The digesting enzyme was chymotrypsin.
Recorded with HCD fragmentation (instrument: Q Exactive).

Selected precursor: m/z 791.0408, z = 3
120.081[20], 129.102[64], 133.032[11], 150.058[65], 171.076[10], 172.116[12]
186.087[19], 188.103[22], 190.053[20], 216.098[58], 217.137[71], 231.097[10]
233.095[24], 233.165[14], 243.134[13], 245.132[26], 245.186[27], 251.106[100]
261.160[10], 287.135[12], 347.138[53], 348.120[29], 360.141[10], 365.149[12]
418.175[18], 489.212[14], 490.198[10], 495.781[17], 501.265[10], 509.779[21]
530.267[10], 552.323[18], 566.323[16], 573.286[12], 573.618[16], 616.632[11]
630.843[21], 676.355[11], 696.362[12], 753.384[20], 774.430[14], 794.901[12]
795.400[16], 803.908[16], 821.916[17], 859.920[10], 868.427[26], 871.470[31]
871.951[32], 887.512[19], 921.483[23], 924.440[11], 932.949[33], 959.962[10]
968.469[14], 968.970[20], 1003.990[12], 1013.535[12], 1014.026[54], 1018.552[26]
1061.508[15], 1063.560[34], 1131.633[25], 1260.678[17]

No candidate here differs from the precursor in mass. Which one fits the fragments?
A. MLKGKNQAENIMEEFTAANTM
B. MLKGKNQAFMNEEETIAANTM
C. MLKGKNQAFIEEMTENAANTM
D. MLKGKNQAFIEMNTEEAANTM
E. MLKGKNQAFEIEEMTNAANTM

Choice D (MLKGKNQAFIEMNTEEAANTM).

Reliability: 0.99
Fragment annotation: 251.106 (y2), 217.137 (a2), 150.058 (y1), 216.098 (int(NT)), 347.138 (y3-H2O), 932.949 (b16++), 348.120 (y3-NH3), 868.427 (b15++), 245.132 (b2), 1018.552 (b9), 1131.633 (b10), 233.095 (y2-H2O), 188.103 (int(NT-CO)), 630.843 (b11++), 509.779 (b9++), 753.384 (b13++), 120.081 (immonium F), 968.970 (b17++ isotope), 186.087 (int(AN)), 418.175 (y4-H2O), 1260.678 (b11), 803.908 (b14++), 795.400 (b14-NH3++), 566.323 (b10++), 233.165 (int(FI-CO)), 968.469 (b17++), 489.212 (y5-H2O), 243.134 (int(IE)), 287.135 (int(ANT)), 696.362 (b12++), 365.149 (y3), 1003.990 (b18++), 794.901 (b14-H2O++), 924.440 (b16-NH3++), 490.198 (y5-NH3), 859.920 (b15-NH3++), 501.265 (b9-NH3++), 261.160 (int(FI)), 231.097 (int(TE)), 360.141 (int(TEE)), 959.962 (b17-NH3++)